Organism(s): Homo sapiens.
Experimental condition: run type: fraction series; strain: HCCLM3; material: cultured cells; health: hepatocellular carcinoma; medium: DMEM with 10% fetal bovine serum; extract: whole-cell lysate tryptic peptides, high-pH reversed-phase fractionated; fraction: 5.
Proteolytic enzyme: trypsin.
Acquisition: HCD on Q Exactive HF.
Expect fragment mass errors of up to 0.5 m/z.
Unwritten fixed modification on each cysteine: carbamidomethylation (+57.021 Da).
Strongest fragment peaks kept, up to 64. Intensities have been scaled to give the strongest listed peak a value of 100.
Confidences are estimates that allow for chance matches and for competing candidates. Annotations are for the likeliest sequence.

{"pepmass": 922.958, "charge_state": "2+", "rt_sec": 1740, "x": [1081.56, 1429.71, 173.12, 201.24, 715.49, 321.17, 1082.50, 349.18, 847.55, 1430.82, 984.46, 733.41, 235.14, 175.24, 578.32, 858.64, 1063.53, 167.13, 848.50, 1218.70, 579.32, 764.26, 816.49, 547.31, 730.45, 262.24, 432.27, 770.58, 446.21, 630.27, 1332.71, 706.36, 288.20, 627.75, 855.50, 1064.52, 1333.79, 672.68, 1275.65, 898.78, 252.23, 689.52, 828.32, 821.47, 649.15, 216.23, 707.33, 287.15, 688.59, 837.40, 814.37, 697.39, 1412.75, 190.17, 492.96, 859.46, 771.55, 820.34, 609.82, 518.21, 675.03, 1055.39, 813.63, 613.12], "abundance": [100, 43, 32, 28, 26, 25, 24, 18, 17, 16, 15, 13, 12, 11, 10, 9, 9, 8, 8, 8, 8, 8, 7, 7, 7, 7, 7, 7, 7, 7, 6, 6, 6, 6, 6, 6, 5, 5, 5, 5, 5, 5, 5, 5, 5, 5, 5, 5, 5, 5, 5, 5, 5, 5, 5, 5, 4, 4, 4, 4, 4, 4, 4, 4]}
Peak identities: y1 +R at 175.24, y2 +S at 262.24, y4 +AI at 446.21, y5 +T at 547.31, y6 +W at 733.41, y7 +N at 847.55, y8 +H at 984.46, y8++ at 492.96, y9 +P at 1081.56, y10 +H at 1218.70, y10++ at 609.82, y11 +G at 1275.65, y12 +G at 1332.71, y13 +P at 1429.71, b2 +SL at 201.24, b3 +S at 288.20, b8 at 764.26, y9-H2O at 1063.53, y13-NH3 at 1412.75, a2 at 173.12, y13++ or y6-H2O at 715.49, y7 iso1 at 848.50, y9 iso1 at 1082.50, y12 iso1 at 1333.79, y13 iso1 at 1430.82
Sequence: SLSQPGGHPHNWTAISR
Chance of being right: 99%
Modified residues: none
Elemental formula: C80H121N27O24
Backbone bonds with an ion: 14 of 16
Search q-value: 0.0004
Species: Homo sapiens
Neutral mass: 1843.901 Da
Order not fixed by the main ion series: S1-L2, A14-I15